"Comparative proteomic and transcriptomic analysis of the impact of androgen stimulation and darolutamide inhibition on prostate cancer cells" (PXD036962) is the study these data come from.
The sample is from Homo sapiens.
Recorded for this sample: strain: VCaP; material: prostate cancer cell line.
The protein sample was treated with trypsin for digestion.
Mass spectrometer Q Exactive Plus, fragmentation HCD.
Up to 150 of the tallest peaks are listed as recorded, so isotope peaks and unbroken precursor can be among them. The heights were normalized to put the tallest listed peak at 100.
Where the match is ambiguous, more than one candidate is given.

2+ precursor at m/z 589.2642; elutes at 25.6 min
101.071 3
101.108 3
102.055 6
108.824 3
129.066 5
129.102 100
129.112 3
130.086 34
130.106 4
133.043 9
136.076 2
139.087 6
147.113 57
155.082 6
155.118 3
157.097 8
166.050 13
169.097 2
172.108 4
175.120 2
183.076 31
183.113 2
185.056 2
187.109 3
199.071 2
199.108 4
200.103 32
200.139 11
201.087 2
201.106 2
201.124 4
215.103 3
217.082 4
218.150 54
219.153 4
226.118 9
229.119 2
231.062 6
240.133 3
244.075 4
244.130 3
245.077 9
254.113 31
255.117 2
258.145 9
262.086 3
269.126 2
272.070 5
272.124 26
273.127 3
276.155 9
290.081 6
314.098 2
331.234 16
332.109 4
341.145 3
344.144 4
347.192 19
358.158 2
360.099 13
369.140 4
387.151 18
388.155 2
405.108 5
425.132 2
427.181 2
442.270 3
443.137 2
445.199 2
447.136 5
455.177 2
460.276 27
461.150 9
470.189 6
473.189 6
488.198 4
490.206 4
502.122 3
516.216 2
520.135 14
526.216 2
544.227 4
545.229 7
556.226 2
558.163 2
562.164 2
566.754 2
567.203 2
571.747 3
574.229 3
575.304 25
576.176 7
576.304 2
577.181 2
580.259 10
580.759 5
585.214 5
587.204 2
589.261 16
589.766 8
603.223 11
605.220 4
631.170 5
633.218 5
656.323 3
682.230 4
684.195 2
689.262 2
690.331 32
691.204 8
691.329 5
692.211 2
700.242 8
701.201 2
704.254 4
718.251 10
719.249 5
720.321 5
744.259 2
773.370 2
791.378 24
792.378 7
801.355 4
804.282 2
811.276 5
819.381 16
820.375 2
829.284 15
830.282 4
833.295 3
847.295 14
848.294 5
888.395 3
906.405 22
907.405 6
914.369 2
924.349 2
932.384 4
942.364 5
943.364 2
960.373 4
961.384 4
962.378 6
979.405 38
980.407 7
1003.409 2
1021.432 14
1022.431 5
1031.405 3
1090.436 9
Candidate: [Formyl]-KDDTDDEIAK (prob. 0.90)
Modifications: formylation on the N-terminus
Calculated monoisotopic mass: 1176.5146 Da
Precursor error: -0.7 ppm
Share of listed intensity explained: 62%
Bond coverage: 9 of 9
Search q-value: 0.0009
Taxon: Homo sapiens
Neutral mass: 1176.514 Da
Peak assignments:
147.113 y1
218.150 y2
331.234 y3
460.276 y4
575.304 y5
690.331 y6
791.378 y7
906.405 y8
1021.432 y9
157.097 b1
272.124 b2
387.151 b3
488.198 b4
603.223 b5
718.251 b6
847.295 b7
960.373 b8
516.216 b9++
130.086 y1-NH3
200.139 y2-H2O
201.124 y2-NH3
442.270 y4-H2O
773.370 y7-H2O
888.395 y8-H2O
254.113 b2-H2O
369.140 b3-H2O
470.189 b4-H2O
585.214 b5-H2O
700.242 b6-H2O
829.284 b7-H2O
942.364 b8-H2O
129.102 a1
244.130 a2
932.384 a8
580.259 parent-H2O++
589.261 parent++
199.071 int(DT-H2O)
217.082 int(DT)
231.062 int(DD)
245.077 int(DE)
314.098 int(DDT-H2O)
332.109 int(DDT)
358.158 int(DEI)
447.136 int(DDTD)
461.150 int(TDDE)
473.189 int(DDEI)
101.108 imm. K
102.055 imm. E
130.106 a1 13C
219.153 y2 13C
255.117 b2-H2O 13C
273.127 b2 13C
388.155 b3 13C
576.304 y5 13C
580.759 parent-H2O++ 13C
589.766 parent++ 13C
691.329 y6 13C
719.249 b6 13C
792.378 y7 13C
830.282 b7-H2O 13C
848.294 b7 13C
907.405 y8 13C
943.364 b8-H2O 13C
961.384 b8 13C
1022.431 y9 13C